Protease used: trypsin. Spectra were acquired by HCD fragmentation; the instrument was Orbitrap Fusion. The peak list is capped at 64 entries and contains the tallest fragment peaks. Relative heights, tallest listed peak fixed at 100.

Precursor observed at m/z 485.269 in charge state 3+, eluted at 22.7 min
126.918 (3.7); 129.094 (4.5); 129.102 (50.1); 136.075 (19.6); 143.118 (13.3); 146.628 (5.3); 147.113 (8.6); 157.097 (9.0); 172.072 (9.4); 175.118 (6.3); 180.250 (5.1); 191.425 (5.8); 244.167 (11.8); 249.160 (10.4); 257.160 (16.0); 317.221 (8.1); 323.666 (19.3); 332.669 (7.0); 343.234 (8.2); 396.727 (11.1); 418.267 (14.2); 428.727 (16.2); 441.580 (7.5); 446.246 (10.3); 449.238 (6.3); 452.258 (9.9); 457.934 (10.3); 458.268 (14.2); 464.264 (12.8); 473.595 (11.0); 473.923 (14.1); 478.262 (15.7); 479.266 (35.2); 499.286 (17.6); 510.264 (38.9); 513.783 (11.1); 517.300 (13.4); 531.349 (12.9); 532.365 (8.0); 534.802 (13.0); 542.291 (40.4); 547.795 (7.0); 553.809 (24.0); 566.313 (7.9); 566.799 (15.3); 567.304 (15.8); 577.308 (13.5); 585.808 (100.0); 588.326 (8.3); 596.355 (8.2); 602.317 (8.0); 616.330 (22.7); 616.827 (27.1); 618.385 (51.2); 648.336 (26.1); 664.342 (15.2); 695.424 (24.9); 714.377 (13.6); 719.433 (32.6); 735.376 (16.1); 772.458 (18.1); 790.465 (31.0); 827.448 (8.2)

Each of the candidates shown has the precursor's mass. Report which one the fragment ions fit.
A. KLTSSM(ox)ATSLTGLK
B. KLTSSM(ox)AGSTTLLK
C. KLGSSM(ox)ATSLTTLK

Answer A: KLTSSM(ox)ATSLTGLK. For the b and y ions, the match counts are 12 for A, 8 for B and 1 for C.

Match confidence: secure
Assigned peaks: y1-H2O (129.102), y1 (147.113), y3 (317.221), b6-H2O(2+) (323.666), b6(2+) (332.669), b3 (343.234), y4 (418.267), precursor-H2O(3+) (479.266), b5-H2O (499.286), b10-NH3(2+) (510.264), b5 (517.300), y5 (531.349), y6 (618.385), b6 (664.342), y7 (719.433), b7 (735.376), y8-H2O (772.458), y8 (790.465)